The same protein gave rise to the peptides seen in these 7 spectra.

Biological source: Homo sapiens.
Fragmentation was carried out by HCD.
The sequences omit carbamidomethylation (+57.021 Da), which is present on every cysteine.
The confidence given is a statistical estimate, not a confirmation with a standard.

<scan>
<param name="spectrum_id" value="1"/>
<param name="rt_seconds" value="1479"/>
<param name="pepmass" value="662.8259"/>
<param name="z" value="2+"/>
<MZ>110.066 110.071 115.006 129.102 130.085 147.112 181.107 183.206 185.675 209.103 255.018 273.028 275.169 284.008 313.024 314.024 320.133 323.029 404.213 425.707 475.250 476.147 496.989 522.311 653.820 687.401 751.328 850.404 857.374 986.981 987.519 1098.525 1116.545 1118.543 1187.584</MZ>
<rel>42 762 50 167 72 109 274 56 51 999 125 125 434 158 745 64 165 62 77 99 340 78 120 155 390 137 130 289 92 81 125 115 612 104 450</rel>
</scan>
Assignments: 147.112 -> y1 +K, 275.169 -> y3 +GA, 404.213 -> y4 +E, 475.250 -> y5 +A, 687.401 -> y7 +LV, 1116.545 -> y11, 1187.584 -> y12 +A, 209.103 -> b2 +HA, 751.328 -> b7, 850.404 -> b8 +V, 425.707 -> b8(2+), 129.102 -> y1-18, 130.085 -> y1-17, 320.133 -> b3-18, 181.107 -> a2, 653.820 -> p-18(2+), 110.071 -> imm(H)
Proposed peptide: HAENGELVAEGAK
Reliability: 99%

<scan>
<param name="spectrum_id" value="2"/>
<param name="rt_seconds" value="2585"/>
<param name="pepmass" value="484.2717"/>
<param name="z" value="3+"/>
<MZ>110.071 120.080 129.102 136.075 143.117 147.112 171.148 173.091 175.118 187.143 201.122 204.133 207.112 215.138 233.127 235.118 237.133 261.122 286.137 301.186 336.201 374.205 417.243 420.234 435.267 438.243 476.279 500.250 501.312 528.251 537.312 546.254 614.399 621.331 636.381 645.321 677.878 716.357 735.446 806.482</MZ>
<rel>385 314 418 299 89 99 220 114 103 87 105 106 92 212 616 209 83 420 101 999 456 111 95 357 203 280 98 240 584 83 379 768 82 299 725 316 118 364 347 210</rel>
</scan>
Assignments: 147.112 -> y1 +K, 204.133 -> y2 +G, 301.186 -> y3 +P, 438.243 -> y4 +H, 537.312 -> y5 +V, 636.381 -> y6 +V, 735.446 -> y7 +V, 806.482 -> y8 +A, 261.122 -> b2 +PY, 374.205 -> b3 +L, 546.254 -> b5 +GD, 645.321 -> b6 +V, 716.357 -> b7 +A, 129.102 -> y1-18, 420.234 -> y4-18, 233.127 -> a2, 235.118 -> internal HP, 237.133 -> internal VH, 286.137 -> internal LGD, 336.201 -> internal VVH, 435.267 -> internal VVVH, 110.071 -> imm(H), 136.075 -> imm(Y)
Proposed peptide: PYLGDVAVVVHPGK
Reliability: 99%

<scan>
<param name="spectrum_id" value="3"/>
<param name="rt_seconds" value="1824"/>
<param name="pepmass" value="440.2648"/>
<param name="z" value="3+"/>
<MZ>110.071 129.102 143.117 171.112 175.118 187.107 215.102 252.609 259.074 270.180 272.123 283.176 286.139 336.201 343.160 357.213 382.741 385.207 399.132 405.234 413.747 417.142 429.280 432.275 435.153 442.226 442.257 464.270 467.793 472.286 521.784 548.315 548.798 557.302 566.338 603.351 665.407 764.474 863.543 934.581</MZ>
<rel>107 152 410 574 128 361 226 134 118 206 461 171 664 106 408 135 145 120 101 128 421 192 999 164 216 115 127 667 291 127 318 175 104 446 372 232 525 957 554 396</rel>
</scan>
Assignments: 429.280 -> y4, 566.338 -> y5 +H, 665.407 -> y6 +V, 764.474 -> y7 +V, 382.741 -> y7(2+), 863.543 -> y8 +V, 432.275 -> y8(2+), 934.581 -> y9 +A, 467.793 -> y9(2+), 603.351 -> y12(2+) +GDV, 171.112 -> b2 +LG, 286.139 -> b3 +D, 385.207 -> b4 +V, 129.102 -> y1-18, 143.117 -> a2, 357.213 -> a4, 187.107 -> internal DV-28, 215.102 -> internal DV, 270.180 -> internal VAV, 272.123 -> internal GDV, 283.176 -> internal PGK, 336.201 -> internal VVH, 343.160 -> internal GDVA, 110.071 -> imm(H)
Proposed peptide: LGDVAVVVHPGKK
Reliability: 99%

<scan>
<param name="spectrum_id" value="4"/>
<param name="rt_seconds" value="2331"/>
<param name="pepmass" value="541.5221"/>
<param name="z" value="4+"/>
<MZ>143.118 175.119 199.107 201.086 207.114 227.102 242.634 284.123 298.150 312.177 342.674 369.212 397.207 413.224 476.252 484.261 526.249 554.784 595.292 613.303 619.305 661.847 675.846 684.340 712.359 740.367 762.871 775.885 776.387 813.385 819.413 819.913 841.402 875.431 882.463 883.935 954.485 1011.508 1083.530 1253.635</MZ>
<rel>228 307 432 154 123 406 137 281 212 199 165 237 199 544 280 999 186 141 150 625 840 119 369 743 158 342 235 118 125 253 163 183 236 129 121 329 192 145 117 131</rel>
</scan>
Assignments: 175.119 -> y1 +R, 312.177 -> y2 +H, 413.224 -> y3 +T, 207.114 -> y3(2+), 484.261 -> y4 +A, 242.634 -> y4(2+), 613.303 -> y5 +E, 684.340 -> y6 +A, 342.674 -> y6(2+), 813.385 -> y7 +E, 762.871 -> y13(2+), 819.413 -> y14(2+) +I, 883.935 -> y15(2+) +E, 227.102 -> b2 +PE, 284.123 -> b3 +G, 397.207 -> b4 +I, 526.249 -> b5 +E, 882.463 -> b8 +ISR, 554.784 -> b10(2+) +PE, 619.305 -> b11(2+) +E, 675.846 -> b12(2+) +L, 740.367 -> b13(2+) +E, 775.885 -> b14(2+) +A, 595.292 -> y5-18, 298.150 -> y5-18(2+), 199.107 -> a2, 369.212 -> a4, 201.086 -> internal EA, 776.387 -> b14(2+) M+1, 819.913 -> y14(2+) M+1
Proposed peptide: PEGIEISRPEELEAEATHR
Reliability: 99%

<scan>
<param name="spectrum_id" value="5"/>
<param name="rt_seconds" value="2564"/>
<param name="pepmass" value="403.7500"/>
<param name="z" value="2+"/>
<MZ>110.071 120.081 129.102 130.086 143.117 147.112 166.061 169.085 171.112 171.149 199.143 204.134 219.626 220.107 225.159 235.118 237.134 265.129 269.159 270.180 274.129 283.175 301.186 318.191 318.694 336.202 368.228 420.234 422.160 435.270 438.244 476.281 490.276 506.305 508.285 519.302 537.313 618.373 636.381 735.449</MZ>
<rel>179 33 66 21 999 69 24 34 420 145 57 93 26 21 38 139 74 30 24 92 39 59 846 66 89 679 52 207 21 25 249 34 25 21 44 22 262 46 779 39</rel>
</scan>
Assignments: 147.112 -> y1 +K, 204.134 -> y2 +G, 301.186 -> y3 +P, 438.244 -> y4 +H, 219.626 -> y4(2+), 537.313 -> y5 +V, 269.159 -> y5(2+), 636.381 -> y6 +V, 318.694 -> y6(2+), 735.449 -> y7 +V, 368.228 -> y7(2+), 171.112 -> b2 +AV, 270.180 -> b3 +V, 506.305 -> b5 +VH, 129.102 -> y1-18, 130.086 -> y1-17, 283.175 -> y3-18, 420.234 -> y4-18, 143.117 -> a2, 171.149 -> internal VV-28, 199.143 -> internal VV, 235.118 -> internal HP, 237.134 -> internal VH, 336.202 -> internal VVH, 435.270 -> internal VVVH, 110.071 -> imm(H)
Proposed peptide: AVVVHPGK
Reliability: 90%

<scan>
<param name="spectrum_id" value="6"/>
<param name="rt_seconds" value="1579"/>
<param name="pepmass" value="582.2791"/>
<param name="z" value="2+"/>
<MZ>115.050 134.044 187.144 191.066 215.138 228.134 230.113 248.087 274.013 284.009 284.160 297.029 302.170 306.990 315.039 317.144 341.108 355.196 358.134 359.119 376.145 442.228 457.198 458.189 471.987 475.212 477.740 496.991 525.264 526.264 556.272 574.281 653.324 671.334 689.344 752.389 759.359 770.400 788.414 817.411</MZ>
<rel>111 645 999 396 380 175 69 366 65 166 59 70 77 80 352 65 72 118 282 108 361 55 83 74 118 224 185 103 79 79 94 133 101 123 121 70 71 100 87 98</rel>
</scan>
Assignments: 134.044 -> y1 +D, 191.066 -> y2 +G, 248.087 -> y3 +G, 376.145 -> y4 +Q, 475.212 -> y5 +V, 215.138 -> b2 +TI, 302.170 -> b3 +S, 689.344 -> b7, 788.414 -> b8 +V, 358.134 -> y4-18, 359.119 -> y4-17, 457.198 -> y5-18, 458.189 -> y5-17, 284.160 -> b3-18, 355.196 -> b4-18, 442.228 -> b5-18, 671.334 -> b7-18, 770.400 -> b8-18, 187.144 -> a2, 115.050 -> internal GG, 228.134 -> internal QV, 230.113 -> internal TQ, 317.144 -> internal STQ
Proposed peptide: TISASTQVQGGD
Reliability: 99%

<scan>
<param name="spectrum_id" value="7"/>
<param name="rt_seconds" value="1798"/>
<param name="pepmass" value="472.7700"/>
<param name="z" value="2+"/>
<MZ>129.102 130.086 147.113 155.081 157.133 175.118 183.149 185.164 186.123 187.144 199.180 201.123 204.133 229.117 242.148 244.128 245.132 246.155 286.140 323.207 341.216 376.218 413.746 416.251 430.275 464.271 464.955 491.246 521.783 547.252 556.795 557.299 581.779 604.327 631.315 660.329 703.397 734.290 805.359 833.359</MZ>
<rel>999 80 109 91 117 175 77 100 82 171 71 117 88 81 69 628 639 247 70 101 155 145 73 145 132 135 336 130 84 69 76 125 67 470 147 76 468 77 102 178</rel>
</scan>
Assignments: 147.113 -> y1 +K, 204.133 -> y2 +G, 376.218 -> y4 +AT, 491.246 -> y5 +D, 604.327 -> y6 +I, 703.397 -> y7 +V, 416.251 -> y8(2+) +K, 242.148 -> b2 +(ac)-AK, 341.216 -> b3 +V, 129.102 -> y1-18, 130.086 -> y1-17, 186.123 -> y2-18, 323.207 -> b3-18
Proposed peptide: (ac)-AKVIDATGK
Reliability: 90%

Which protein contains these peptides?
Dihydropyrimidinase-related protein 5 (DPYSL5, Q9BPU6).

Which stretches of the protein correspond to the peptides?
AKVIDATGK (48-56), HAENGELVAEGAK (191-203), PEGIEISRPEELEAEATHR (213-231), TISASTQVQGGD (412-423), PYLGDVAVVVHPGK (491-504), LGDVAVVVHPGKK (493-505), AVVVHPGK (497-504).

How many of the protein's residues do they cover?
68 of 564 residues, which is 12%.